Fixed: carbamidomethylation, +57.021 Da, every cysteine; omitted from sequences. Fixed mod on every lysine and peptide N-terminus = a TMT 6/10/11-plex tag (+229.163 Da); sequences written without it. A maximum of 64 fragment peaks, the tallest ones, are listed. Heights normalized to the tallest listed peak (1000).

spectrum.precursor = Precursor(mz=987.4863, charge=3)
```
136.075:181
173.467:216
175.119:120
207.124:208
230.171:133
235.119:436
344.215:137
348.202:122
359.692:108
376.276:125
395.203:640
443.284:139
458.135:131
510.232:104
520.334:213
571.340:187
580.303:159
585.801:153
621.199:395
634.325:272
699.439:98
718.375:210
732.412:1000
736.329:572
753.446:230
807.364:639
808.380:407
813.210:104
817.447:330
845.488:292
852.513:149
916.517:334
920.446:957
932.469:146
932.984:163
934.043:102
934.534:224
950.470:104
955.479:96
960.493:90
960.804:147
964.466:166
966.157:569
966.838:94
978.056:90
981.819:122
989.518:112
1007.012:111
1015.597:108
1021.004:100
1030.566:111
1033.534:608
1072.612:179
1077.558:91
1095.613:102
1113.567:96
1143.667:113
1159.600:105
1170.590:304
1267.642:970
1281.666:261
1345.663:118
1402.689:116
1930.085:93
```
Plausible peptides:
1) NVQM[+15.9949]VVNEADGYQPHIIAPEN[+0.9840]GYR	99%
Monoisotopic mass: 2959.4337 Da; Precursor mass error: +1.1 ppm; Intensity explained: 65%; Cleavages seen: 19 of 23; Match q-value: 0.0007; From protein: Dynamin-related GTPase (CHLRE_05g245950v5, A0A2K3DS62); Residues: 387-410; Protein's organism: Chlamydomonas reinhardtii; Observed mass: 2959.437 Da
Ions assigned: 175.12 -> y1, 395.20 -> y3, 510.23 -> y4, 736.33 -> y6, 807.36 -> y7, 920.45 -> y8, 1033.53 -> y9, 1170.59 -> y10, 585.80 -> y10++, 1267.64 -> y11, 634.33 -> y11++, 344.22 -> b1, 443.28 -> b2, 571.34 -> b3, 718.38 -> b4, 817.45 -> b5, 916.52 -> b6, 1030.57 -> b7, 1159.60 -> b8, 1345.66 -> b10, 1402.69 -> b11, 964.47 -> b15++, 1021.00 -> b16++, 1077.56 -> b17++, 753.45 -> b5-CH4SO, 852.51 -> b6-CH4SO, 1281.67 -> b10-CH4SO, 966.16 -> p-CH4SO+++, 981.82 -> p-NH3+++, 207.12 -> int(PH-CO), 235.12 -> int(PH), 348.20 -> int(PHI), 136.08 -> imm(Y), 230.17 -> tag ion

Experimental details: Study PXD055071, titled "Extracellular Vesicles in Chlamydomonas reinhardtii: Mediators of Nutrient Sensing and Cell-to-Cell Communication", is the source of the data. The sample was sourced from Chlamydomonas reinhardtii. Conditions of this sample: material: extracellular vesicles from culture medium. Protease for the digest: trypsin. MS instrument: Orbitrap Fusion | fragmentation: HCD.